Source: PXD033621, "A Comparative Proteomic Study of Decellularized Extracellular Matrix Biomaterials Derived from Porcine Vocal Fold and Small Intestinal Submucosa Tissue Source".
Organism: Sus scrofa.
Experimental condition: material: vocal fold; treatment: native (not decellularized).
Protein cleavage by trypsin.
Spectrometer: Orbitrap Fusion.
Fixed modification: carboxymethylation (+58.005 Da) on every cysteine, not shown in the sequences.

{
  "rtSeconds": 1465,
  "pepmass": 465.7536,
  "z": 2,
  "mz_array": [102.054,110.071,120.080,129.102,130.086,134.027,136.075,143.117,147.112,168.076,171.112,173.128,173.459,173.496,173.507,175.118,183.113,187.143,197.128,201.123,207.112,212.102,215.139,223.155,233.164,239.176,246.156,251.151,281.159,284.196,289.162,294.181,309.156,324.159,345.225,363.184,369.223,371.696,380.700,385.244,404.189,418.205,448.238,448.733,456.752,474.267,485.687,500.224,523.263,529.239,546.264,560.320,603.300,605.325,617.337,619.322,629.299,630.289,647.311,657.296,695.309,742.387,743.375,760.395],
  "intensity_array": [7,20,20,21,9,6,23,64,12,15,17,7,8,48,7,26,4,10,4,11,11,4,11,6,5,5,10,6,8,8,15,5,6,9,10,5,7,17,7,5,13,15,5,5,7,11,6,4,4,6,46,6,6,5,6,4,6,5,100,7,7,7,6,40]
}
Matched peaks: [(102.054, "E immonium"), (143.117, "a2+"), (171.112, "b2+"), (175.118, "y1+"), (187.143, "internal LT-CO"), (197.128, "internal LT-H2O"), (215.139, "internal LT"), (284.196, "b3+"), (289.162, "y2+"), (324.159, "y5++"), (371.696, "y6-H2O++"), (380.700, "y6++"), (385.244, "b4+"), (418.205, "y3+"), (456.752, "precursor-H2O++"), (529.239, "y4-NH3+"), (546.264, "y4+"), (629.299, "y5-H2O+"), (630.289, "y5-NH3+"), (647.311, "y5+"), (742.387, "y6-H2O+"), (743.375, "y6-NH3+"), (760.395, "y6+")]
Top candidate: GLLTQENR
Est. probability: 0.99
Runners-up: none close
Modified residues: none | Monoisotopic mass: 929.4930 Da | Precursor mass error: -0.4 ppm | Bond coverage: 6 of 7 | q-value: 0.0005 | Neutral mass: 929.493 Da